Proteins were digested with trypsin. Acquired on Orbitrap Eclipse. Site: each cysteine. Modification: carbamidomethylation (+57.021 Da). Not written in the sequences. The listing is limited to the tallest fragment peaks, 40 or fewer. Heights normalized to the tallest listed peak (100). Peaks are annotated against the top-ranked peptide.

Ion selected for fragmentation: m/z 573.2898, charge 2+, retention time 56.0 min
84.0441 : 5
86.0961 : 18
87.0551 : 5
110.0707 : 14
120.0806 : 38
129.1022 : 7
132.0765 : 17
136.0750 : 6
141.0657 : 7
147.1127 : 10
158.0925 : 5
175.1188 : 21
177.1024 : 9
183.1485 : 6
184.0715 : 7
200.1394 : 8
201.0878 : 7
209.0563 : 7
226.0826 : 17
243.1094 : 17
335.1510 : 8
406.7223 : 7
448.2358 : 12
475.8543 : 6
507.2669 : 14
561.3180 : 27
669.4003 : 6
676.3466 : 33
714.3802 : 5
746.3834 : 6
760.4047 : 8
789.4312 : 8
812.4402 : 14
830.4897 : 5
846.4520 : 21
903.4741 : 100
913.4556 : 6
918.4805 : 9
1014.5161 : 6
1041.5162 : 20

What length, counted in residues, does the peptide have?
Length: 10 residues.

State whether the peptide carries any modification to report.
Negative.

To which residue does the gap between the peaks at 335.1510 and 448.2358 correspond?
The match is leucine or isoleucine (L/I): gap 113.0848, residue mass 113.0841.

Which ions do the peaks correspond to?
903.47	y8
676.35	y5
561.32	y4
175.12	y1
846.45	y7
86.10	imm L/I
243.11	b2
226.08	b2-NH3
507.27	y9-H2O 2+
448.24	y3
789.43	y6
335.15	y2
1014.52	y9-NH3
158.09	y1-NH3
84.04	imm Q-NH3
87.06	a1

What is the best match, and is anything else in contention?
NQGGLDLLCR
Certainty: 99%